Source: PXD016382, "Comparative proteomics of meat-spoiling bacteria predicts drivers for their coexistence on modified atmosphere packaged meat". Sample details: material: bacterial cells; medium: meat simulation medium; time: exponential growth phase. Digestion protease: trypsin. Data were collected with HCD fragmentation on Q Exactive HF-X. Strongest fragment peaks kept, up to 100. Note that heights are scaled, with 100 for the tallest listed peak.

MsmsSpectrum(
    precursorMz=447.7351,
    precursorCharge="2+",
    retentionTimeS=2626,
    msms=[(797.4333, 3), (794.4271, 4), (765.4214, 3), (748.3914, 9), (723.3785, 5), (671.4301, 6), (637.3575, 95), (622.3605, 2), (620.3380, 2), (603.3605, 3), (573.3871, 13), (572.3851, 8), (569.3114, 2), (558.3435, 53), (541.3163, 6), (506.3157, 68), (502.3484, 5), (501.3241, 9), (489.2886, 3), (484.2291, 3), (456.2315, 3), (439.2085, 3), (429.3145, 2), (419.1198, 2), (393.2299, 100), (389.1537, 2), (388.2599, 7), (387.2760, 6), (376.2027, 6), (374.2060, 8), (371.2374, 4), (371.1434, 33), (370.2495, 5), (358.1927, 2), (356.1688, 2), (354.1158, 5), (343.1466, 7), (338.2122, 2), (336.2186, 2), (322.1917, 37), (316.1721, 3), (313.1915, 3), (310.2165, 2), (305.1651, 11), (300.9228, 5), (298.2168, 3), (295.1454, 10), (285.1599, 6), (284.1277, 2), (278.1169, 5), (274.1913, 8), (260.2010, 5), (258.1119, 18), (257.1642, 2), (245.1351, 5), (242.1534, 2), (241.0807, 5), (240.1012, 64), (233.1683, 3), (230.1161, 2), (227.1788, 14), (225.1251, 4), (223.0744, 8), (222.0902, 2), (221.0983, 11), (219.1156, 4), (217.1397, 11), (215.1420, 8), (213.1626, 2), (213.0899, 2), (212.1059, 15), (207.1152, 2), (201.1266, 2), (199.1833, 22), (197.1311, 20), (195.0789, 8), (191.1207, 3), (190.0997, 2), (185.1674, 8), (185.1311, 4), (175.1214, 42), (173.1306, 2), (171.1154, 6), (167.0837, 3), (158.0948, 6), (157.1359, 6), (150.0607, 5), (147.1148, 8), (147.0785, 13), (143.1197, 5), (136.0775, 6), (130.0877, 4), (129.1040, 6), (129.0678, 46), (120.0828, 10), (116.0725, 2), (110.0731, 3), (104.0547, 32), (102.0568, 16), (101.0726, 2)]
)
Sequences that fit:
1. EQMLAFR (0.99)
Mass error: +14.2 ppm; Intensity explained: 56%; Bond coverage: 6 of 6; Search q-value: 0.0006; Order taken from the database: none
Labelled peaks: 101.0726 (immonium Q), 102.0568 (a1), 104.0547 (immonium M), 120.0828 (immonium F), 157.1359 (int LA-28), 158.0948 (y1-17), 175.1214 (y1), 185.1311 (int LA), 191.1207 (int AF-28), 217.1397 (int ML-28), 219.1156 (int AF), 230.1161 (a2), 240.1012 (b2-18), 245.1351 (int ML), 258.1119 (b2), 305.1651 (y2-17), 316.1721 (int MLA), 322.1917 (y2), 371.1434 (b3-18), 376.2027 (y3-17), 389.1537 (b3), 393.2299 (y3), 484.2291 (b4-18), 489.2886 (y4-17), 506.3157 (y4), 637.3575 (y5), 748.3914 (y6-17), 765.4214 (y6)